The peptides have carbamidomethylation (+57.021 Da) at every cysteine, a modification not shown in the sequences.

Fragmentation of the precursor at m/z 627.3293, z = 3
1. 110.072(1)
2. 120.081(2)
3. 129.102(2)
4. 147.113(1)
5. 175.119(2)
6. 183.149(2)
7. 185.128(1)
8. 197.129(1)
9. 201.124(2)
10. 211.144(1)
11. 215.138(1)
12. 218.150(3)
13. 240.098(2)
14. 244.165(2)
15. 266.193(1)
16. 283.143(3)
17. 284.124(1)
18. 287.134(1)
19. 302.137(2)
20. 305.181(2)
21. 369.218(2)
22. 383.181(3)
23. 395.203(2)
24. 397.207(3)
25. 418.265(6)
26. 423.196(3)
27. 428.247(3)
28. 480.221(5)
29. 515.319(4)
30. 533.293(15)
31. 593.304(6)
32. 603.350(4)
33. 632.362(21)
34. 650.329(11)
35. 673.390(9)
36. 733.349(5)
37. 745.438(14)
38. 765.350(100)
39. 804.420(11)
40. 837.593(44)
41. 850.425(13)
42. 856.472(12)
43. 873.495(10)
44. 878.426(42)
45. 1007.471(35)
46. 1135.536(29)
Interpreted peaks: b8 = 765.350, b9 = 878.426, b10 = 1007.471, b11 = 1135.536, y6 = 632.362, y5 = 533.293, y7 = 745.438, y8-NH3 = 856.472, b7 = 650.329, y8 = 873.495, y4 = 418.265, b5 = 480.221, b4 = 423.196, y8-H2O++ = 428.247, b8++ = 383.181, y2 = 218.150, a4 = 395.203, y2-NH3 = 201.124, y1-H2O = 129.102, int VDS = 302.137, y1 = 147.113, int VDS-H2O = 284.124, imm H = 110.072, int IA = 185.128
Proposed sequence: DGLHGGLDIEQLVDSIAK
Est. probability: 98%
Molecular formula: C81H134N22O29 | Calculated monoisotopic mass: 1878.9687 Da | Matched intensity: 73% | Backbone bonds with an ion: 12 of 17 | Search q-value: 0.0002 | From protein: Uncharacterized protein (PPAR00522_LOCUS10624, A0A7S0UWX3) | Position in protein: 72-89 | Neutral mass: 1878.966 Da | Residues the ladder does not order: D1-H4, G6-L7, S15-I16

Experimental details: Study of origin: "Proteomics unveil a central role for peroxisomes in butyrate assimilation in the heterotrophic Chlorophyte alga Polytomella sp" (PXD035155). Sample organism: Polytomella sp. SAG 198.80. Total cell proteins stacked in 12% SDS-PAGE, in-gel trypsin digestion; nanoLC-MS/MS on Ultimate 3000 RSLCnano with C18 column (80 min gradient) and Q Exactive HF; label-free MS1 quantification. Recorded for this sample: strain: SAG 198.80; material: cells; medium: HAP medium with acetate (1 gC/L); time: exponential growth phase. The protease here was trypsin. The mass spectrometer was Q Exactive HF.